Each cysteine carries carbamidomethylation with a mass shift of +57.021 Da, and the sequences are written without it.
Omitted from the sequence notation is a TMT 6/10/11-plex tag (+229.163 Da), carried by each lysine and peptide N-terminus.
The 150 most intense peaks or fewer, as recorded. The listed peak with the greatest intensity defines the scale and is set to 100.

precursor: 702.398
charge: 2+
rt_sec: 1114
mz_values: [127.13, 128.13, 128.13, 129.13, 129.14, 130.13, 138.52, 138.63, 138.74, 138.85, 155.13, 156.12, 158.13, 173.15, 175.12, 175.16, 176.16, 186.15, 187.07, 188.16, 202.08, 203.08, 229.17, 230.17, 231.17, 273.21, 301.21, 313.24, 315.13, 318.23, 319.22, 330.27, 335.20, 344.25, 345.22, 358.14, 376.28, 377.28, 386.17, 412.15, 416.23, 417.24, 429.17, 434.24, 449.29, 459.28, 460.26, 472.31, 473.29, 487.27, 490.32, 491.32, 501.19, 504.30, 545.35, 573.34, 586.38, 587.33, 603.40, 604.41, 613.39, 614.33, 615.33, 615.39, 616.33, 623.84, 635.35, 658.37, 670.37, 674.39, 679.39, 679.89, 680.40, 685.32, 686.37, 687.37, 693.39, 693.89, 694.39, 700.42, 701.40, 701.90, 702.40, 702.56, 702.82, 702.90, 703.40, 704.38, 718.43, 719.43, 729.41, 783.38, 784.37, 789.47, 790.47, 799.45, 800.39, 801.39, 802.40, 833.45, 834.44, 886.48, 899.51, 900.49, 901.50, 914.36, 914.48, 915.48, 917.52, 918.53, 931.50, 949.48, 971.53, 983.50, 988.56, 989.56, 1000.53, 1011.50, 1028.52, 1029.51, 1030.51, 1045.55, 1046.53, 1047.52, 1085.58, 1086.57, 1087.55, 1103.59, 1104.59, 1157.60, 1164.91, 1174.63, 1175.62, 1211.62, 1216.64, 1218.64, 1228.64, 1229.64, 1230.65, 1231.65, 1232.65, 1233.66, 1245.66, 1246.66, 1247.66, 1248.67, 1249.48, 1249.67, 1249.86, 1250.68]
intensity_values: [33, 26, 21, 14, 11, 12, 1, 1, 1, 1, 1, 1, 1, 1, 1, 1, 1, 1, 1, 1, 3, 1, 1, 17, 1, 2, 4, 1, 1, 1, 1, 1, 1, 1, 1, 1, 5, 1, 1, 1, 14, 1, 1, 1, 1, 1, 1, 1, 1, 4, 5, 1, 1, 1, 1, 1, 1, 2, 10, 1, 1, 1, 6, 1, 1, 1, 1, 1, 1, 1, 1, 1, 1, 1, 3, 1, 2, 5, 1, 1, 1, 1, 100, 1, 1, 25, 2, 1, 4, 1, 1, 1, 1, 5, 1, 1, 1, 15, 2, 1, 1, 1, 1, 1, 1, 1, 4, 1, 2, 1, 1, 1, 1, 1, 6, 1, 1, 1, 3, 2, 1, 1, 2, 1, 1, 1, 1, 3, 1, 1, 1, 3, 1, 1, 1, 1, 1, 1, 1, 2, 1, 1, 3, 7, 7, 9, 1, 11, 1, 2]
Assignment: ADAQADINK (0.85); or ADAQADLNK (0.15)
Mods: only the fixed ones
Calculated mass: 1402.7822 Da
Intensity explained: 82%
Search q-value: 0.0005
Assigned peaks (top candidate): y1 at 376.28, y2 at 490.32, y3 at 603.40, y4 at 718.43, y5 at 789.47, y6 at 917.52, y7 at 988.56, y8 at 1103.59, b1 at 301.21, b2 at 416.23, b3 at 487.27, b4 at 615.33, b5 at 686.37, b6 at 801.39, b7 at 914.48, b8 at 1028.52, y2-H2O at 472.31, y2-NH3 at 473.29, y3-NH3 at 586.38, y4-H2O at 700.42, y6-H2O at 899.51, y6-NH3 at 900.49, y7-NH3 at 971.53, y8-H2O at 1085.58, y8-NH3 at 1086.57, b6-H2O at 783.38, b6-NH3 at 784.37, b8-NH3 at 1011.50, a1 at 273.21, a3 at 459.28, a4 at 587.33, a5 at 658.37, a7 at 886.48, a8 at 1000.53, precursor-H2O(2+) at 693.39, precursor-NH3(2+) at 693.89, precursor(2+) at 702.40, int DA at 187.07, int DAQ at 315.13, int DAQA at 386.17, cleaved tag at 230.17, tag reporter at 127.13, tag reporter at 128.13, tag reporter at 128.13, tag reporter at 129.13, tag reporter at 129.14, tag reporter at 130.13, cleaved tag+i at 231.17, y1+i at 377.28, b2+i at 417.24, y2+i at 491.32, y3+i at 604.41, b4+i at 616.33, b5+i at 687.37, precursor-NH3(2+)+i at 694.39, precursor(2+)+i at 702.90, precursor(2+)+2i at 703.40, y4+i at 719.43, y5+i at 790.47, b6+i at 802.40, y6-NH3+i at 901.50, b7+i at 915.48, y6+i at 918.53, y7+i at 989.56, y8+i at 1104.59

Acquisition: The sample derives from Chryseobacterium sp. P567. Recorded for this sample: strain: WX1; material: cells; time: 24 h; medium: doxycycline degradation medium. Digestion protease: trypsin. Mass spectrometer Orbitrap Exploris 480, fragmentation HCD.